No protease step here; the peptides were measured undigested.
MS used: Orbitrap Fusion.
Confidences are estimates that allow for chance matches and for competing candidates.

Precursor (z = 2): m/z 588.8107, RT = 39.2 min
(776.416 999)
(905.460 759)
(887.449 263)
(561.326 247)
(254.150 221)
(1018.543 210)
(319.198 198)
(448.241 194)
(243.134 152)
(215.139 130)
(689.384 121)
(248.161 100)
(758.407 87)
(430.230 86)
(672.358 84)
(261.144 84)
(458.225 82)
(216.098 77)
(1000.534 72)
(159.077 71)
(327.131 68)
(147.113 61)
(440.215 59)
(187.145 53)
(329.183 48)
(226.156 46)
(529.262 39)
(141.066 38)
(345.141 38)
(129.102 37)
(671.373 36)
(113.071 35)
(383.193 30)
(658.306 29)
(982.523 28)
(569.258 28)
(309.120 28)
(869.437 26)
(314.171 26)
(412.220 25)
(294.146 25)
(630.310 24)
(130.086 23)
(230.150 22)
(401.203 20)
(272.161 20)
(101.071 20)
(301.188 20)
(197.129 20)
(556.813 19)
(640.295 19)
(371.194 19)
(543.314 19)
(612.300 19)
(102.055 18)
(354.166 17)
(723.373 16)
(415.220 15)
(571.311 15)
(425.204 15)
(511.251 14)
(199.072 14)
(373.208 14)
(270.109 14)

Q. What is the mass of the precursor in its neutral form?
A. Using (m/z − 1.00728) × 2, the mass is 1175.607 Da.

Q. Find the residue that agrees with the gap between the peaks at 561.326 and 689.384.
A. For a gap of 128.058, the match is glutamine (Q), with residue mass 128.059.

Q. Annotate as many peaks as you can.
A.
  147.113 y1
  248.161 y2
  319.198 y3
  448.241 y4
  561.326 y5
  689.384 y6
  776.416 y7
  905.460 y8
  1018.543 y9
  159.077 b2
  272.161 b3
  401.203 b4
  129.102 y1-H2O
  130.086 y1-NH3
  230.150 y2-H2O
  301.188 y3-H2O
  430.230 y4-H2O
  543.314 y5-H2O
  671.373 y6-H2O
  672.358 y6-NH3
  758.407 y7-H2O
  887.449 y8-H2O
  1000.534 y9-H2O
  141.066 b2-H2O
  254.150 b3-H2O
  383.193 b4-H2O
  373.208 a4
  187.145 int(TL-CO)
  197.129 int(TL-H2O)
  215.139 int(TL)
  216.098 int(SQ)
  243.134 int(LE)
  314.171 int(LEA)
  327.131 int(ESQ-H2O)
  329.183 int(SQL)
  345.141 int(ESQ)
  371.194 int(QLE)
  415.220 int(LEAT)
  458.225 int(LESQ)
  101.071 imm. Q
  102.055 imm. E

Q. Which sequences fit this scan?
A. GTLESQLEATK
Reliability: near certain